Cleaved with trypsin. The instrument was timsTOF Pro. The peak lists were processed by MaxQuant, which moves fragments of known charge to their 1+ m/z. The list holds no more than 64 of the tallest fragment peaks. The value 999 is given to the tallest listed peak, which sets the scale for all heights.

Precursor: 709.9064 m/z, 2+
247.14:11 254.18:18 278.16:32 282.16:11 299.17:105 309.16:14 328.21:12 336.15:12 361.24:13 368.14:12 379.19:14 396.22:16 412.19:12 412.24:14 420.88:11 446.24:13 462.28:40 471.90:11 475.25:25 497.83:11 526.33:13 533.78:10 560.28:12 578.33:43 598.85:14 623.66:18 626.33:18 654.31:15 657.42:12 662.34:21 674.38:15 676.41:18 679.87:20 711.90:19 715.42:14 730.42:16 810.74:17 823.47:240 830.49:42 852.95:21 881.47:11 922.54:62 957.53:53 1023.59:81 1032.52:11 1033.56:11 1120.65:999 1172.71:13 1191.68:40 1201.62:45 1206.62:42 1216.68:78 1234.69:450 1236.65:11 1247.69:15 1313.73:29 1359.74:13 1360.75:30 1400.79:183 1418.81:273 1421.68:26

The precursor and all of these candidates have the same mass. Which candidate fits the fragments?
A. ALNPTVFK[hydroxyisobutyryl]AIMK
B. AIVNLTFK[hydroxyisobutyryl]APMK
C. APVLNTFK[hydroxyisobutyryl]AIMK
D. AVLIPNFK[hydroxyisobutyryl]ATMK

A fits best. How many b and y ions does each candidate match? 13 for A, 4 for B, 7 for C and 3 for D.

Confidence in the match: 90%
Interpreted peaks:
| m/z | ion |
|---|---|
| 247.14 | internal-VF |
| 278.16 | y2 |
| 299.17 | b3 |
| 379.19 | b4-NH3 |
| 396.22 | b4 |
| 412.24 | y6++ |
| 462.28 | y4 |
| 578.33 | b6-H2O |
| 674.38 | y11++ |
| 676.41 | y5 |
| 730.42 | internal-PTVFK[hydroxyisobutyryl]A |
| 823.47 | y6 |
| 922.54 | y7 |
| 957.53 | b8 |
| 1023.59 | y8 |
| 1120.65 | y9 |
| 1216.68 | y10-H2O |
| 1234.69 | y10 |
| 1418.81 | precursor |